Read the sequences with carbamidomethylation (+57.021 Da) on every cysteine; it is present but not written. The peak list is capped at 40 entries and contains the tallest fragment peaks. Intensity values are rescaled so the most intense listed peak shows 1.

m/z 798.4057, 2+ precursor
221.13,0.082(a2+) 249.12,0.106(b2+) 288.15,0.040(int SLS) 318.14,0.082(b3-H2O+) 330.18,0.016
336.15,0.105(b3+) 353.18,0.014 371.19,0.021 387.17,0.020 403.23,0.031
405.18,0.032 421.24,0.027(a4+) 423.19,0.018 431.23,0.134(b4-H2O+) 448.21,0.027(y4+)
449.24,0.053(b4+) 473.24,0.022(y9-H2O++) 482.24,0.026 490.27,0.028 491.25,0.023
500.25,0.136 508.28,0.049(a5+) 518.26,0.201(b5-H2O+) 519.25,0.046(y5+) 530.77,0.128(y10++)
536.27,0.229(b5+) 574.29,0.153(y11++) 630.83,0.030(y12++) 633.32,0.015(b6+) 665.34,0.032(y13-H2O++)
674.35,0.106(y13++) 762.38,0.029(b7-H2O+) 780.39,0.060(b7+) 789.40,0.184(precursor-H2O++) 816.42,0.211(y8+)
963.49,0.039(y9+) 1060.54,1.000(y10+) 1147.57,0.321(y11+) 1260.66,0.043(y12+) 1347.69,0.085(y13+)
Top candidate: TFSLSPFPSLASGER
ID confidence: confident, 99%
Close rivals: n/a
Modifications: none
Theoretical neutral mass: 1594.7991 Da
Mass error: -1.4 ppm
Measured neutral mass: 1594.797 Da
Order not shown by the fragments: T1-F2, P8-L10, S12-R15

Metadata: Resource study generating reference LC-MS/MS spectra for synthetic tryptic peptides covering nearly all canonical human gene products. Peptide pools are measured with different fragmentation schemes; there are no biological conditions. Sample details: run type: standard. For these spectra the fragmentation method was HCD. Origin: chemical peptide synthesis.